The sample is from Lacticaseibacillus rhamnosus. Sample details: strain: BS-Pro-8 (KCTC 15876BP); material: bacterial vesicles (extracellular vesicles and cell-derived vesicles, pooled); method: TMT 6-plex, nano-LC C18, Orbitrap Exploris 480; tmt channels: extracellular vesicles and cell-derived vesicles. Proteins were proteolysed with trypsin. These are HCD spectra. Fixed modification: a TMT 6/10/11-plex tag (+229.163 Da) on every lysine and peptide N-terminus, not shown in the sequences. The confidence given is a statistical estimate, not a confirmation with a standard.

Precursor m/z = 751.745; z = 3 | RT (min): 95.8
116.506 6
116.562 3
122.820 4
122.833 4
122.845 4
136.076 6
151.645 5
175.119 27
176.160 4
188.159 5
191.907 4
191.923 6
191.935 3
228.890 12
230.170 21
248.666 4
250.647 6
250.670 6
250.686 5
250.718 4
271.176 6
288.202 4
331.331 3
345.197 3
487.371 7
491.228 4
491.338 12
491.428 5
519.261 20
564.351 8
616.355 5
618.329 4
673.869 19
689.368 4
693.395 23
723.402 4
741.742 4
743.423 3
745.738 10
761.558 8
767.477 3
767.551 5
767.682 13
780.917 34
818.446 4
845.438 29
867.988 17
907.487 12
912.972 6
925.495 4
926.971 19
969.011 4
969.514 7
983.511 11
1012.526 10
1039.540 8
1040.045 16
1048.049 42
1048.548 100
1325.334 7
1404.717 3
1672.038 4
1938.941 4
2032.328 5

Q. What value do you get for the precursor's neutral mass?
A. Mass (neutral) 2252.213 Da, computed as (m/z − 1.00728) × 3.

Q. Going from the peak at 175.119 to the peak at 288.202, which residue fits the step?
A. The residue mass of leucine or isoleucine (L/I) is 113.084, which matches the gap of 113.083.

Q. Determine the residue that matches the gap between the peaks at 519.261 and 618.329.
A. The gap amounts to 99.068; the matching residue is valine (V) at residue mass 99.068.

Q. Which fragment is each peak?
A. 175.119 (y1 +R), 288.202 (y2 +L), 564.351 (y4 +YI), 693.395 (y5 +E), 907.487 (y7 +VD), 818.446 (y12(2+)), 867.988 (y13(2+) +V), 925.495 (y14(2+) +D), 969.011 (y15(2+) +S), 519.261 (b3 +SSD), 618.329 (b4 +V), 689.368 (b5 +A), 616.355 (b8(2+) +ANK), 673.869 (b9(2+) +D), 723.402 (b10(2+) +V), 780.917 (b11(2+) +D), 845.438 (b12(2+) +E), 926.971 (b13(2+) +Y), 983.511 (b14(2+) +I), 1040.045 (b15(2+) +L), 271.176 (y2-17), 745.738 (prec-18(3+)), 136.076 (immonium Y), 230.170 (cleaved tag), 969.514 (y15(2+) 13C)

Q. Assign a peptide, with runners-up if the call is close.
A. SSDVAANKDVDEYILR, 99%

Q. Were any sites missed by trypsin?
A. Missed sites: 1, after K8.

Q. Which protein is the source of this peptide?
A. Glycosyl transferase (CYJ91_08865, A0AAP8IZI8), residues 240 to 255; the same sequence is also encoded elsewhere (other genes: 1).

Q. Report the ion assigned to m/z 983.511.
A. Ion: b14(2+). m/z: 983.511. Corresponds to the first 14 residues (SSDVAANKDVDEYI), charge 2+.